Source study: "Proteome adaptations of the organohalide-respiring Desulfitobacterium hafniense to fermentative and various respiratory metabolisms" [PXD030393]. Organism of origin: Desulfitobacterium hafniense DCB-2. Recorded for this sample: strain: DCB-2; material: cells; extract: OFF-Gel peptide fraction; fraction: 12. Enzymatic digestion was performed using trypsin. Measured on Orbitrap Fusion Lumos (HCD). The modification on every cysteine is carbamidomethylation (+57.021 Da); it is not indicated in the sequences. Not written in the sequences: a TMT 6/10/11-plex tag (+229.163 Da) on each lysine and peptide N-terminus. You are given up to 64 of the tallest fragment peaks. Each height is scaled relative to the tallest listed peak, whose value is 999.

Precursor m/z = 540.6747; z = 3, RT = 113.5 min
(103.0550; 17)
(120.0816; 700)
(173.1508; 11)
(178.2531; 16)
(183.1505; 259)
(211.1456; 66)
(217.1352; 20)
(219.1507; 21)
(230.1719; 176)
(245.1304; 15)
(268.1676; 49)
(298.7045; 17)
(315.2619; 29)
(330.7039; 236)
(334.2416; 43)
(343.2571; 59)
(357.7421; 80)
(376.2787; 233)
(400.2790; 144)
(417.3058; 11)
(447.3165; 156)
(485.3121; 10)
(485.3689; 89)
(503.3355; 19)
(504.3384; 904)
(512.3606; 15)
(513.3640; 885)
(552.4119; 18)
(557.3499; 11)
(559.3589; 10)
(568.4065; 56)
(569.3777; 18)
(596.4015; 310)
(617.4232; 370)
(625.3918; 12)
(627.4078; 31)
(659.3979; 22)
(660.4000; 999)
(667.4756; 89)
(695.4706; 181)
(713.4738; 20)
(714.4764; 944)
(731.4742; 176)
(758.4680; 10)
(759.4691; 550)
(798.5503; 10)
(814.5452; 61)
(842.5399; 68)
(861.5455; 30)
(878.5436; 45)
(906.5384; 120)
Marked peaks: y1 (376.28) | y2 (447.32) | y3 (504.34) | y4 (617.42) | y5 (714.48) | y5^2+ (357.74) | y6 (861.55) | b1 (343.26) | b2 (400.28) | b3 (513.36) | b4 (660.40) | b5 (759.47) | b6 (906.54) | b4-CH4SO (596.40) | b5-CH4SO (695.47) | b6-CH4SO (842.54) | a1 (315.26) | a3 (485.37) | a5 (731.47) | a6 (878.54) | internal-PL-CO (183.15) | internal-PL (211.15) | internal-FP-CO (217.14) | internal-FP (245.13) | internal-PLG (268.17) | F immonium (120.08) | whole tag (230.17)
Peptide matches:
1) LGLM(ox)VFPLGAK, 0.99
PTMs: oxidation on M4
Elemental formula: C71[13C]8H132N14[15N]2O17S
Monoisotopic mass: 1618.9886 Da
Mass error: +8.4 ppm
Backbone bonds with an ion: 10 of 10
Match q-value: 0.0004
Taxon: Desulfitobacterium hafniense
Precursor neutral mass: 1619.002 Da